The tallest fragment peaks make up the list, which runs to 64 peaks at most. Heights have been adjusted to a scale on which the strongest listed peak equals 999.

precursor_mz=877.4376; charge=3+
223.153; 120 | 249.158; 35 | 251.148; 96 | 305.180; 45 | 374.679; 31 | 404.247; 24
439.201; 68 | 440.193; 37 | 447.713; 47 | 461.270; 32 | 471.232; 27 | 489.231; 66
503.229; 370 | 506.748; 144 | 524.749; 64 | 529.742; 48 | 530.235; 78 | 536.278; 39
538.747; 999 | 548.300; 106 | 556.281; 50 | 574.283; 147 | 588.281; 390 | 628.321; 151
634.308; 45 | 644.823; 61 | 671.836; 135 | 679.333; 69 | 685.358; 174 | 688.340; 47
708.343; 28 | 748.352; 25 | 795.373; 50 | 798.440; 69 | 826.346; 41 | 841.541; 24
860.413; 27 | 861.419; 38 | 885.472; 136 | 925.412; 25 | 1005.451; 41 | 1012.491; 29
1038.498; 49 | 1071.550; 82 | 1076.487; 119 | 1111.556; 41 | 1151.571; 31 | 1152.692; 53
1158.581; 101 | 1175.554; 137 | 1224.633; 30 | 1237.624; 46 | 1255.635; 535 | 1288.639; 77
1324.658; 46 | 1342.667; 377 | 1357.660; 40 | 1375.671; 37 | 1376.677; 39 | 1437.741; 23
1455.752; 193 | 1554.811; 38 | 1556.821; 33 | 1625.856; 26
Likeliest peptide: HIVM(+15.99)HNEQAVISPSWSIHSGVGTK - 0.50; alternatively HLVM(+15.99)HNEQAVISPSWSIHSGVGTK - 0.50
Annotation for the leading candidate: 305.18 -> y3, 404.25 -> y4, 461.27 -> y5, 548.30 -> y6, 685.36 -> y7, 798.44 -> y8, 885.47 -> y9, 1071.55 -> y10, 536.28 -> y10²⁺, 1158.58 -> y11, 1255.64 -> y12, 628.32 -> y12²⁺, 1342.67 -> y13, 671.84 -> y13²⁺, 1455.75 -> y14, 1554.81 -> y15, 1625.86 -> y16, 251.15 -> b2, 634.31 -> b5, 748.35 -> b6, 374.68 -> b6²⁺, 439.20 -> b7²⁺, 1005.45 -> b8, 503.23 -> b8²⁺, 1076.49 -> b9, 538.75 -> b9²⁺, 1175.55 -> b10, 588.28 -> b10²⁺, 1288.64 -> b11, 644.82 -> b11²⁺, 1375.67 -> b12, 688.34 -> b12²⁺, 1237.62 -> y12-H2O, 1324.66 -> y13-H2O, 1437.74 -> y14-H2O, 1012.49 -> b9-CH4SO, 529.74 -> b9-H2O²⁺, 530.24 -> b9-NH3²⁺, 1111.56 -> b10-CH4SO, 1224.63 -> b11-CH4SO, 1357.66 -> b12-H2O, 679.33 -> b12-H2O²⁺, 223.15 -> a2, 708.34 -> internal PSWSIH, 1376.68 -> b12 13C

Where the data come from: Peptides were generated by digestion with trypsin. Precursors were fragmented using HCD; instrument: Orbitrap Fusion Lumos.